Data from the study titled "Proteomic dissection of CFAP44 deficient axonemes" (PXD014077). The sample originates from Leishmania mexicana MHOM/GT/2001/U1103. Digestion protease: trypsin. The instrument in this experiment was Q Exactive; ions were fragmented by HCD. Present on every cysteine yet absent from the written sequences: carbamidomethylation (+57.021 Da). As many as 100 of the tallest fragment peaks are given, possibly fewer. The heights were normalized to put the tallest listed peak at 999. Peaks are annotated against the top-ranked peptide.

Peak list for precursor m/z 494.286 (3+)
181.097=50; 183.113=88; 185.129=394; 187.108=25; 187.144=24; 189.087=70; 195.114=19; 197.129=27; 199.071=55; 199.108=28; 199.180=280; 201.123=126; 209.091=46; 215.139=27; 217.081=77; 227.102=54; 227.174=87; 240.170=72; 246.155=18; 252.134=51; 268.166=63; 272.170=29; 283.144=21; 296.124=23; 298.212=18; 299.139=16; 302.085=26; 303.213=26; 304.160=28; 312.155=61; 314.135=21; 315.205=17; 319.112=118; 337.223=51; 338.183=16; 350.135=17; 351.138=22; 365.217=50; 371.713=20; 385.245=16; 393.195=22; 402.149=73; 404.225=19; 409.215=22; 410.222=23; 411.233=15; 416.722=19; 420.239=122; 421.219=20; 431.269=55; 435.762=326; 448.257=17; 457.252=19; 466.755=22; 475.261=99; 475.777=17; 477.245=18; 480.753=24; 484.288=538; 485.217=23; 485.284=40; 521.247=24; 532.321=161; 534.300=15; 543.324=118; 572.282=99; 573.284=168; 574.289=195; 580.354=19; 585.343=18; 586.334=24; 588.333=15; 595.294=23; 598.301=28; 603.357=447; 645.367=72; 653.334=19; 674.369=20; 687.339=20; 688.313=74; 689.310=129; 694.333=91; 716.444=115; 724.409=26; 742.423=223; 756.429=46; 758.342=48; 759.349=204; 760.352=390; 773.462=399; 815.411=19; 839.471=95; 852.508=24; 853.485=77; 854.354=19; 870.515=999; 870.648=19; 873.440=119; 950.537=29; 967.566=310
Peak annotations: 303.213 y_2 +RK, 431.269 y_3 +Q, 532.321 y_4 +T, 603.357 y_5 +A, 716.444 y_6 +I, 773.462 y_7 +G, 870.515 y_8 +P, 435.762 y_8^2, 967.566 y_9 +P, 484.288 y_9^2, 185.129 b_2 +AL, 298.212 b_3 +L, 385.245 b_4 +S, 585.343 y_5-H2O, 586.334 y_5-NH3, 756.429 y_7-NH3, 852.508 y_8-H2O, 853.485 y_8-NH3, 950.537 y_9-NH3, 475.777 y_9-NH3^2, 183.113 int LS-H2O, 189.087 int SE-CO, 195.114 int PP, 199.071 int SE-H2O, 199.108 int EP-CO, 199.180 int LL-CO, 201.123 int LS, 209.091 int EP-H2O, 217.081 int SE, 227.102 int EP, 227.174 int LL, 252.134 int PPG, 268.166 int PGI, 296.124 int SEP-H2O, 314.135 int SEP, 365.217 int PPGI, 457.252 int ATQR
Peptide candidates:
1) ALLSEPPGIATQRK - near certain
Modifications: none | Molecular formula: C65H113N19O20 | Calculated mass: 1479.8409 Da | Matched intensity: 59% | Bonds covered: 11 of 13 | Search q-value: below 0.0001 | Observed mass: 1479.836 Da